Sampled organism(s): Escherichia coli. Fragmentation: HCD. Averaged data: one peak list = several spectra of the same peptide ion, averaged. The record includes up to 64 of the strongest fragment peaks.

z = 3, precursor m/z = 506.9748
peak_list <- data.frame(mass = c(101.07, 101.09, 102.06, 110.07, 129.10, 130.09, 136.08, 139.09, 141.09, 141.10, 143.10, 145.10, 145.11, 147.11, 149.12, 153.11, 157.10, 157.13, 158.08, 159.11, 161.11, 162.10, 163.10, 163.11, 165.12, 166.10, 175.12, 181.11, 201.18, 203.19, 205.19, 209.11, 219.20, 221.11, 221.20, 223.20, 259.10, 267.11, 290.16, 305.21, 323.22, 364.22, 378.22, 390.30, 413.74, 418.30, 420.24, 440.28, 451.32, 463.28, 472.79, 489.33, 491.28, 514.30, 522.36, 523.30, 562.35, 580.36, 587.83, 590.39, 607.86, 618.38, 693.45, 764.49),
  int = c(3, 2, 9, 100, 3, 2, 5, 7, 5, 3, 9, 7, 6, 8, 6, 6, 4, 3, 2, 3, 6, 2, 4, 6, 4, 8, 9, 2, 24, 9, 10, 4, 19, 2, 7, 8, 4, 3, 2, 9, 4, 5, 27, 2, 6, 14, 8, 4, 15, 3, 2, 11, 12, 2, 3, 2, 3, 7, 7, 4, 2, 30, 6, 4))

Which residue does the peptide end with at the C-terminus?
K, that is, lysine.

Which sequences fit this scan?
[iTRAQ8plex]-LAEHALEK[iTRAQ8plex] (99%)

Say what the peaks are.
  451.32 y1
  580.36 y2
  693.45 y3
  764.49 y4
  418.30 b1
  489.33 b2
  618.38 b3
  378.22 b4²⁺
  413.74 b5²⁺
  562.35 y2-H2O
  390.30 a1
  590.39 a3
  181.11 HA-CO internal
  209.11 HA internal
  267.11 EH internal
  102.06 imm E
  110.07 imm H
  305.21 whole tag

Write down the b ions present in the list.
b1, b2, b3, b4 and b5.